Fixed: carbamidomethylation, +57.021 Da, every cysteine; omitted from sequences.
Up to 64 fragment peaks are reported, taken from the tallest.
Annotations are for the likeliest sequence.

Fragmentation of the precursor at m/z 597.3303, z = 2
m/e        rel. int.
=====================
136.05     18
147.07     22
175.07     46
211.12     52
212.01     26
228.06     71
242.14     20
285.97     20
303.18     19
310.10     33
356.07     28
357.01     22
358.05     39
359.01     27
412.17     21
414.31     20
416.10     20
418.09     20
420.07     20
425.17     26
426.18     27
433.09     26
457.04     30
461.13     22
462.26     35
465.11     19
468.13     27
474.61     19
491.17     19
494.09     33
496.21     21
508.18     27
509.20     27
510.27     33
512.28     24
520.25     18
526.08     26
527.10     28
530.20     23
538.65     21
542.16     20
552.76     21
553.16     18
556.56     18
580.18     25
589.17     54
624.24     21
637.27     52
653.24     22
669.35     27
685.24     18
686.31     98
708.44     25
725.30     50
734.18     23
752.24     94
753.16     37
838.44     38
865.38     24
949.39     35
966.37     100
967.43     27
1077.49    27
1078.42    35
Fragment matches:
- 136.05: imm Y
- 147.07: y1
- 211.12: b2-17
- 228.06: b2
- 310.10: y2
- 356.07: b3
- 510.27: y4
- 553.16: b5-17
- 624.24: y5
- 725.30: y6
- 838.44: y7
- 966.37: y8
- 967.43: y8+i
- 1077.49: y9-17
Possible sequences:
  VQQLTNSIYK (almost certain, 99%)
Formula: C53H88N14O17
Bond coverage: 7 of 9
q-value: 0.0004
Protein: Uncharacterized protein (Tery_3476, Q10YV8)
Protein positions: 70-79
Residues the ladder does not order: V1-Q2, S7-I8

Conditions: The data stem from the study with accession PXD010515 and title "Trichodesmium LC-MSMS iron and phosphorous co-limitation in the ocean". In terms of species, the sample is from Trichodesmium erythraeum IMS101. Recorded for this sample: strain: IMS101. Digestion of the proteins employed trypsin. Mass spectrometer: Orbitrap Fusion. Low-resolution MS/MS; allow 0.5 m/z on fragment masses.